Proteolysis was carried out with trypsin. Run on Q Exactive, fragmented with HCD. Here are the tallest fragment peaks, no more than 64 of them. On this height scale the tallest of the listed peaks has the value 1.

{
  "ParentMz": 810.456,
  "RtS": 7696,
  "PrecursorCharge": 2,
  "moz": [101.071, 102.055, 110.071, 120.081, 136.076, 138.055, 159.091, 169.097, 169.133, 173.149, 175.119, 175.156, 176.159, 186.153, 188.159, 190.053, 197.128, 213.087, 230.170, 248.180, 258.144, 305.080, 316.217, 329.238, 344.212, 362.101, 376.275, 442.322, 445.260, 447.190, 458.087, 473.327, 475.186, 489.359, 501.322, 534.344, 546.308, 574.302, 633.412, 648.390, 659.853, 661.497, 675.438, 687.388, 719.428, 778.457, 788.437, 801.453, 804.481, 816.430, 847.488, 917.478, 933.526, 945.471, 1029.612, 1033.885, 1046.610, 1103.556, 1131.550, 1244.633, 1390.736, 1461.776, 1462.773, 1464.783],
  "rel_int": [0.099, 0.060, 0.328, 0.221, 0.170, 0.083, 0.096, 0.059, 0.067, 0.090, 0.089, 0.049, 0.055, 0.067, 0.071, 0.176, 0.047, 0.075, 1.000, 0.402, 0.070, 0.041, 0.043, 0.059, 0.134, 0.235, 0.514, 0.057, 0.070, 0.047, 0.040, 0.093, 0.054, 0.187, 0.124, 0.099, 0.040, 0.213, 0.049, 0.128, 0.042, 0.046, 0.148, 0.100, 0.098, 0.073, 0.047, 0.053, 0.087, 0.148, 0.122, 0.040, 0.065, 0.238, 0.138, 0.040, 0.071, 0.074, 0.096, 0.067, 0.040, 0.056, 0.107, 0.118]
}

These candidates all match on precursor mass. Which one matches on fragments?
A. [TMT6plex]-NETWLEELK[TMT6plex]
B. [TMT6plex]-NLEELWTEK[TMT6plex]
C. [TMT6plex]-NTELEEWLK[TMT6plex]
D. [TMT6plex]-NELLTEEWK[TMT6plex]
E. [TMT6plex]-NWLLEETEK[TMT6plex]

It's C: [TMT6plex]-NTELEEWLK[TMT6plex]. Per candidate, the matched b and y ions number 7 for A, 3 for B, 14 for C, 3 for D and 3 for E.

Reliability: secure
Peak identities:
ion	m/z
y1 +K[TMT6plex]	376.275
y2 +L	489.359
y3 +W	675.438
y4 +E	804.481
y5 +E	933.526
y6 +L	1046.610
b1 +[TMT6plex]-N	344.212
b2 +T	445.260
b3 +E	574.302
b4 +L	687.388
b5 +E	816.430
b6 +E	945.471
b7 +W	1131.550
b8 +L	1244.633
a1	316.217
a3	546.308
a5	788.437
a6	917.478
a7	1103.556
precursor-H2O++	801.453
E immonium	102.055
W immonium	159.091
tag ion	230.170